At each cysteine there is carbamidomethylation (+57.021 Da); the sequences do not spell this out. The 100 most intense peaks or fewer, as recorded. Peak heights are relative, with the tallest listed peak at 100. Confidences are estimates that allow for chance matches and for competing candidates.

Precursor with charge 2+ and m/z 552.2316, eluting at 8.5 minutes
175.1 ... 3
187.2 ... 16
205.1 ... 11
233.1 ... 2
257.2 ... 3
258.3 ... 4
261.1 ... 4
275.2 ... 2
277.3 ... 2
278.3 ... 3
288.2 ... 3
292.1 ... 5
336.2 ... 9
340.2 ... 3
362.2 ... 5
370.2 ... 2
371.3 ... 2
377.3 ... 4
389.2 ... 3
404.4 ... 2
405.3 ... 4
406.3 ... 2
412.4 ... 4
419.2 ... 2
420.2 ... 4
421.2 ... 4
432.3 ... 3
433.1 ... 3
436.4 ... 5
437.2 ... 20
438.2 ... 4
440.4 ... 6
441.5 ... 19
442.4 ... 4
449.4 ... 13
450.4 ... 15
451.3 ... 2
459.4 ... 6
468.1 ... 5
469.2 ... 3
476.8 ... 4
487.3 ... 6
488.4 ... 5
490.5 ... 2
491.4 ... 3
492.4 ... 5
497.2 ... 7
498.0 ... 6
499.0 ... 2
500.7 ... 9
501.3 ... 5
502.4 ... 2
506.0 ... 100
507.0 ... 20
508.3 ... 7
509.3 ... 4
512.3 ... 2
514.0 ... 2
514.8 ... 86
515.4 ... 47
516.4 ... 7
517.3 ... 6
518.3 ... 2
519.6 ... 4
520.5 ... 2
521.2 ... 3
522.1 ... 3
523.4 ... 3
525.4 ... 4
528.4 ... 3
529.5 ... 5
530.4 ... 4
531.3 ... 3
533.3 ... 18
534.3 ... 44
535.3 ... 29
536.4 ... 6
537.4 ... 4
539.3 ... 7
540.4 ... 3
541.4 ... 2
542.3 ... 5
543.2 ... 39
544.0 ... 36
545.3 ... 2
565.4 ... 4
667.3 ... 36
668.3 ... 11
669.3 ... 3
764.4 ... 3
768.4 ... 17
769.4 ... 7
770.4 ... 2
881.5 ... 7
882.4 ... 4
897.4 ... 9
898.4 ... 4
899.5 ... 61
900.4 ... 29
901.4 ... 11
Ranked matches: {"AMHQAQTMEG": "confident"}
Mods: none
Chemical formula: C43H70N14O16S2
Error: -4.5 ppm
Backbone bonds with an ion: 7 of 9
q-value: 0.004
Taxon: Homo sapiens
Measured neutral mass: 1102.449 Da
Specificity: one end was not made by the enzyme
Residues the ladder does not order: A1-M2, Q4-A5
Assigned peaks: 175.1: a2, 187.2: y2-18, 205.1: y2, 336.2: y3, 340.2: b3, 419.2: y4-18, 437.2: y4, 438.2: y4 iso1, 450.4: b8^2+ or b4-18, 514.8: b9^2+, 521.2: b5-18, 539.3: b5, 543.2: precursor-18^2+, 565.4: y5, 667.3: b6, 668.3: b6 iso1, 764.4: y7, 768.4: b7, 769.4: b7 iso1, 881.5: b8-18, 899.5: b8, 900.4: b8 iso1, 901.4: y8

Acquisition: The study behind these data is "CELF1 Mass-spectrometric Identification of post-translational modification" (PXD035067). Source species: Homo sapiens. Conditions of this sample: strain: MCF-10A; material: cells, GFP-CELF1 immunoprecipitate gel band; genotype: overexpression of GFP-tagged wild-type CELF1; extract: trypsin digest. Digestion was done with trypsin. Acquisition: CID on Orbitrap Fusion Lumos. Fragments were measured at unit resolution, so match them within 0.5 m/z.